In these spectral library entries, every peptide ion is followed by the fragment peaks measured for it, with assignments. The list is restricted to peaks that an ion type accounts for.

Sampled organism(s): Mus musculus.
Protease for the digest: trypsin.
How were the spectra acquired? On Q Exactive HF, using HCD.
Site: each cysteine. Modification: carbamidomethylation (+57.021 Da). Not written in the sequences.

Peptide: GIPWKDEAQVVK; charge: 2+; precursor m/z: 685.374
129.102:100 y1-H2O
130.086:40 y1-NH3
143.117:75 a2
147.112:74 y1
159.092:23 immonium W
171.112:16 b2
246.181:60 y2
327.203:47 int. QVV
551.799:15 y9++
600.323:81 y10++
673.389:17 y6
770.408:16 y7-H2O
788.411:47 y7
916.506:81 y8
1102.579:29 y9
1199.646:21 y10
Chance of being right: 95%